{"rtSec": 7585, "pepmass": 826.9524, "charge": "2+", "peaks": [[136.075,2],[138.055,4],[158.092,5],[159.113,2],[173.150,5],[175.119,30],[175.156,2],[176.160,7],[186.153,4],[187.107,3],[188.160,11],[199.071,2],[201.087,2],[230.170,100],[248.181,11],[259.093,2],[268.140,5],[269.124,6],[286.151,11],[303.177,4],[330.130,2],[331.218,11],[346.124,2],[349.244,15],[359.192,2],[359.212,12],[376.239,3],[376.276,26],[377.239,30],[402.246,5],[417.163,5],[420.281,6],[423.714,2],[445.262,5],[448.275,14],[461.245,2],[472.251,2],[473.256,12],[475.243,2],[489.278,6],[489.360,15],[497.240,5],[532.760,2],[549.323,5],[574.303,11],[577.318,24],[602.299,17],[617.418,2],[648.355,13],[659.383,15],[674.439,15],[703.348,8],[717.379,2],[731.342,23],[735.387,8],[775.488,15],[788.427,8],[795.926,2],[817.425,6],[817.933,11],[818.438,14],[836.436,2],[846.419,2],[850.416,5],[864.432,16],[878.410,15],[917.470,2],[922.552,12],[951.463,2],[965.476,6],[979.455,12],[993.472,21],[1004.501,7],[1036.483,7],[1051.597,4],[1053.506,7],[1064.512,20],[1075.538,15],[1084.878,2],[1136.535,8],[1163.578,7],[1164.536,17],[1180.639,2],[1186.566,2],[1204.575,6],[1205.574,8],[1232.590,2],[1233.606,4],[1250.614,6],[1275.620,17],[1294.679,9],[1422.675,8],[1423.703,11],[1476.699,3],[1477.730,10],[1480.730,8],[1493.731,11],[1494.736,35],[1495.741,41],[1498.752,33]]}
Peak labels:
m/z 230.170: cleaved tag
m/z 376.276: y1
m/z 731.342: b4
m/z 602.299: b3
m/z 1164.536: b8
m/z 489.360: y2
m/z 674.439: y4
m/z 878.410: b5
m/z 775.488: y5
m/z 818.438: parent-NH3++
m/z 359.212: b1
m/z 922.552: y6
m/z 473.256: b2
m/z 979.455: b6
m/z 331.218: a1
m/z 574.303: a3
m/z 1294.679: y9
m/z 703.348: a4
m/z 1136.535: a8
m/z 1036.483: b7
m/z 850.416: a5
m/z 445.262: a2
m/z 1051.597: y7
m/z 951.463: a6
m/z 1180.639: y8
m/z 617.418: y3
Putative peptide: [+229.1629]-ENEEFTGQLK[+229.1629]
Conf.: high
Next best: -
Chemical formula: C67[13C]8H119N15[15N]2O24
Cleavages seen: 9 of 9
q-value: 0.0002
Source protein: Nesprin-2 (SYNE2, Q8WXH0)
Protein positions: 725-734
Species: Homo sapiens
Precursor neutral mass: 1651.890 Da
Order taken from the database: none
Likely co-fragmented peptide: [+229.1629]-FAEASEEAVSVQR/2 at m/z 826.43, with y1 175.119, y2 303.177, y3 402.246, b2 448.275, y4 489.278, b3 577.318, b4 648.355, y6 659.383, b5 735.387, y7 788.427, b6 864.432, y8 917.470, b7 993.472, y9 1004.501, b8 1064.512, y10 1075.538, b9 1163.578, y11 1204.575, b10 1250.614, y12 1275.620, b12 1477.730

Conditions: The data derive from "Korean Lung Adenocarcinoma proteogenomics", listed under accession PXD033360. In terms of species, the sample is from Homo sapiens. Sample conditions: material: lung tissue; clinical group: never-smoker lung adenocarcinoma without EGFR or ALK alteration; extract: tryptic peptides, high-pH reversed-phase fraction, global proteome; fraction: 21. The proteins underwent trypsin digestion. Instrument = Q Exactive; fragmentation = HCD.